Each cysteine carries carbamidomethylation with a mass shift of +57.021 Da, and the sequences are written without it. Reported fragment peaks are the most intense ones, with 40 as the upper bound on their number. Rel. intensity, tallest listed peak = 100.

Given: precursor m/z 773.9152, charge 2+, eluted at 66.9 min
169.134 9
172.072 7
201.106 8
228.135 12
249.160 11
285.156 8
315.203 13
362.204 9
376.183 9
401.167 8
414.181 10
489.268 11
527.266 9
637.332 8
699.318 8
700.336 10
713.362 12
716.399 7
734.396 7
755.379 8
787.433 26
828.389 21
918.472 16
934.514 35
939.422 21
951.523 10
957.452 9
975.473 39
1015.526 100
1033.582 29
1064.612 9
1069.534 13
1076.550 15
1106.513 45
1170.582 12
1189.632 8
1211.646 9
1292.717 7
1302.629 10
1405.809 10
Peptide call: LDGDIVSLQVFAGGR [fairly high, 90%]
Mods: none | Elemental formula: C68H111N19O22 | Precursor mass error: +0.5 ppm | Matched intensity: 15% | Bond coverage: 4 of 14 | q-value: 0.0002 | Residues whose order the peaks leave open: L1-D4, S7-L8, Q9-R15
Annotated peaks:
169.134 9 ?
172.072 7 ?
201.106 8 ?
228.135 12 ?
249.160 11 ?
285.156 8 ?
315.203 13 ?
362.204 9 ?
376.183 9 ?
401.167 8 b4
414.181 10 ?
489.268 11 ?
527.266 9 ?
637.332 8 ?
699.318 8 ?
700.336 10 ?
713.362 12 ?
716.399 7 ?
734.396 7 y7
755.379 8 ?
787.433 26 ?
828.389 21 ?
918.472 16 ?
934.514 35 y9
939.422 21 ?
951.523 10 ?
957.452 9 ?
975.473 39 ?
1015.526 100 ?
1033.582 29 y10
1064.612 9 ?
1069.534 13 ?
1076.550 15 ?
1106.513 45 ?
1170.582 12 b11-NH3
1189.632 8 ?
1211.646 9 ?
1292.717 7 ?
1302.629 10 ?
1405.809 10 ?

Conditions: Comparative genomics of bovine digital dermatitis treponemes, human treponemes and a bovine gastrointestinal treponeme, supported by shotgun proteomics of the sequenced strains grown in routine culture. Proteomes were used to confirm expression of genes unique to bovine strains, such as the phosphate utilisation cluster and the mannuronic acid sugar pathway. The sample: organism: Treponema phagedenis; material: cell pellet. Digestion enzyme: trypsin. Spectra were acquired on Q Exactive.